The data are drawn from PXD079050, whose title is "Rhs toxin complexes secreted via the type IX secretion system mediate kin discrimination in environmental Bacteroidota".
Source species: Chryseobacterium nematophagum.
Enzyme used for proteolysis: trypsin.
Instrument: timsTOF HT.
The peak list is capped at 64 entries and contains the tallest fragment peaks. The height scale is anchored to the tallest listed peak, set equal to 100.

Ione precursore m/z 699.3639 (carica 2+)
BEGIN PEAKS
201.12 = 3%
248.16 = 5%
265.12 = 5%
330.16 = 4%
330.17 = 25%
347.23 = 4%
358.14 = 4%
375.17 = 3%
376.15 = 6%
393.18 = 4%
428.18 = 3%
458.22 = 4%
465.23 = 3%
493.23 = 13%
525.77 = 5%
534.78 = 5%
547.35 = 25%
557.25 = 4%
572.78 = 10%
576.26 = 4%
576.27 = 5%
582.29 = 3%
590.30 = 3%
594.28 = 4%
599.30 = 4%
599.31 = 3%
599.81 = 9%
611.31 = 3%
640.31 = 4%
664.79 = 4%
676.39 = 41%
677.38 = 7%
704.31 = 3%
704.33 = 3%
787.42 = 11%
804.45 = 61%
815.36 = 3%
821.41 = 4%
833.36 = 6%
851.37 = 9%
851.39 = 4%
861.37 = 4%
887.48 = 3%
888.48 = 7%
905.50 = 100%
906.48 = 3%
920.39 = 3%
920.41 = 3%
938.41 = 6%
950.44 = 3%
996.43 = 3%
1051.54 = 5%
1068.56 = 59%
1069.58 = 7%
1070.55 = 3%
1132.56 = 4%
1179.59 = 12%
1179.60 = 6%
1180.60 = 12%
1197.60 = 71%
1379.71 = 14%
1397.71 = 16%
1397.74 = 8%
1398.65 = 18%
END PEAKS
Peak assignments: y2 at 248.16, y3 at 347.23, y5 at 547.35, y6 at 676.39, y7 at 804.45, y8 at 905.50, y9 at 1068.56, y9++ at 534.78, y10 at 1197.60, y10++ at 599.30, b2 at 201.12, b3 at 330.17, b4 at 493.23, b5 at 594.28, b7 at 851.37, b8 at 938.41, y7-NH3 at 787.42, y8-H2O at 887.48, y8-NH3 at 888.48, y9-NH3 at 1051.54, y9-H2O++ at 525.77, y10-H2O at 1179.59, y10-H2O++ at 590.30, b5-H2O at 576.27, b6-H2O at 704.33, b7-H2O at 833.36, b8-H2O at 920.41, b10-H2O at 1132.56, a4 at 465.23, precursor at 1397.71, int(YT) at 265.12, int(YTQ-H2O) at 375.17, int(YTQ) at 393.18, int(QESL) at 458.22, y10-H2O isotope at 1180.60
First choice: SIEYTQESLVTK
Conf.: 99%
Runners-up: n/a
Mods: none
Molecular formula: C61H100N14O23
Calculated monoisotopic mass: 1396.7086 Da
Precursor mass error: +3.3 ppm
Explained intensity: 78%
Bond coverage: 9 of 11
Measured neutral mass: 1396.713 Da
Order taken from the database: S1-I2, T11-K12